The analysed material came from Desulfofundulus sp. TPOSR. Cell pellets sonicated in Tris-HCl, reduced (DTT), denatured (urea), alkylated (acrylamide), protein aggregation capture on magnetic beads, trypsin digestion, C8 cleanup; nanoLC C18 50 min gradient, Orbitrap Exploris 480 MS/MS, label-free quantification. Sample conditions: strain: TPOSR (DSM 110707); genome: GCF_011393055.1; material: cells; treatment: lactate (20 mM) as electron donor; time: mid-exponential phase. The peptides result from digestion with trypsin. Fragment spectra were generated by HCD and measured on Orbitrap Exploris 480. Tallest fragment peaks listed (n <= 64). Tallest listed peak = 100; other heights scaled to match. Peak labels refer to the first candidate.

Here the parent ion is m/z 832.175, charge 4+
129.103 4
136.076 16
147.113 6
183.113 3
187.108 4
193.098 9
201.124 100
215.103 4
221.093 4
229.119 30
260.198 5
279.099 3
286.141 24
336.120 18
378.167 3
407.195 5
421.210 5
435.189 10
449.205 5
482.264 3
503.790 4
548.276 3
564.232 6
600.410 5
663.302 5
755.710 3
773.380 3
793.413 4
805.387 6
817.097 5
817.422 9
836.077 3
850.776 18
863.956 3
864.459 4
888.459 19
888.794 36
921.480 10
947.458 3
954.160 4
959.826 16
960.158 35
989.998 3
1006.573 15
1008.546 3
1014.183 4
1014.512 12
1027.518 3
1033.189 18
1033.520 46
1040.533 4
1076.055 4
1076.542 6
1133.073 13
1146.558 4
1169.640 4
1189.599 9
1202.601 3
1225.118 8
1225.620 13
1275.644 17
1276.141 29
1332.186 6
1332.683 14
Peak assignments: 147.113 y1, 260.198 y2, 600.410 y5, 1006.573 y9, 503.790 y9++, 1169.640 y10, 1332.683 y11, 863.956 y14++, 921.480 y15++, 989.998 y16++, 1040.533 y17++, 1076.055 y18++, 1133.073 y19++, 755.710 y19+++, 1189.599 y20++, 793.413 y20+++, 1225.118 y21++, 817.097 y21+++, 1275.644 y22++, 850.776 y22+++, 1332.186 y23++, 888.459 y23+++, 959.826 y25+++, 1014.183 y26+++, 1033.189 y27+++, 229.119 b2, 286.141 b3, 449.205 b4, 564.232 b5, 663.302 b6, 129.103 y1-H2O, 201.124 a2, 421.210 a4, 187.108 internal DV-CO, 193.098 internal GY-CO, 215.103 internal DV, 221.093 internal GY, 279.099 internal YD, 336.120 internal GYD, 378.167 internal YDV, 435.189 internal GYDV, 136.076 immonium Y, 864.459 y14++ 13C, 888.794 y23+++ 13C, 960.158 y25+++ 13C, 1014.512 y26+++ 13C, 1033.520 y27+++ 13C, 1225.620 y21++ 13C, 1276.141 y22++ 13C
ID: DLGYDVITAINATHDRTHYYPGHDNLLIK - firm
Modifications: none; Chemical formula: C149H225N41O46; Monoisotopic mass: 3324.6527 Da; Backbone bonds with an ion: 20 of 28; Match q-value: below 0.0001; Protein: NADPH-dependent 2,4-dienoyl-CoA reductase, sulfur reductase (SAMN02745219_01747, A0A1M6GIJ0); Residues: 357-385; Measured neutral mass: 3324.671 Da; Residues the ladder does not order: D1-L2, R16-H18, P21-D24, N25-L27